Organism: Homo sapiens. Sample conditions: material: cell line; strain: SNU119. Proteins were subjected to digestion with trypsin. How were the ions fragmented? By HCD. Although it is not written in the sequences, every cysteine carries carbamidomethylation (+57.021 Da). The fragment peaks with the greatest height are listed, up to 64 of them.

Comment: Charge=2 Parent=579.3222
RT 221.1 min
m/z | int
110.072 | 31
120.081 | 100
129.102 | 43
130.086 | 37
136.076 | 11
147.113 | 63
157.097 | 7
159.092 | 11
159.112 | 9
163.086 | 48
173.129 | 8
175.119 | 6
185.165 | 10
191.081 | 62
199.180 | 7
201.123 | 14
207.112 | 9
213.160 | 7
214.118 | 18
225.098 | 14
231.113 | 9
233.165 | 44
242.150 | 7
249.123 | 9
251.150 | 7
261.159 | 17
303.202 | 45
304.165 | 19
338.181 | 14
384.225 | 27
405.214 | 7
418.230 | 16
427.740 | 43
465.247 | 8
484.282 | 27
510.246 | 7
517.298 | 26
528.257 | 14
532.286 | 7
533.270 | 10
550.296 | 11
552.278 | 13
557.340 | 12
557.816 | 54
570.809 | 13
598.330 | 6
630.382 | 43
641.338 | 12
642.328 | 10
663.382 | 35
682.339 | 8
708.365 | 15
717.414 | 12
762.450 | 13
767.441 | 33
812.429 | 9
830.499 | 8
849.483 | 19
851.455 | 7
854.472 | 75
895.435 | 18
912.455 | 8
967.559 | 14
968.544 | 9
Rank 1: [+43.0058]-FLSHLVDGVK (confident, 99%)
Modified residues: carbamylation on the N-terminus
Chemical formula: C53H84N14O15
Precursor mass error: +5.0 ppm
Bond coverage: 9 of 9
Protein: Exportin-7 (XPO7, Q9UIA9)
Residues: 303-312
Taxon: Homo sapiens
Matched peaks: 147.113: y1, 303.202: y3, 418.230: y4, 517.298: y5, 630.382: y6, 767.441: y7, 384.225: y7++, 854.472: y8, 427.740: y8++, 967.559: y9, 484.282: y9++, 191.081: b1, 304.165: b2, 528.257: b4, 641.338: b5, 912.455: b8, 129.102: y1-H2O, 130.086: y1-NH3, 510.246: b4-H2O, 163.086: a1, 570.809: p-NH3++, 157.097: internal GV, 173.129: internal LS-CO, 185.165: internal LV-CO, 201.123: internal LS, 213.160: internal LV, 225.098: internal SH, 251.150: internal HL, 338.181: internal LSH, 465.247: internal HLVD, 110.072: H immonium, 120.081: F immonium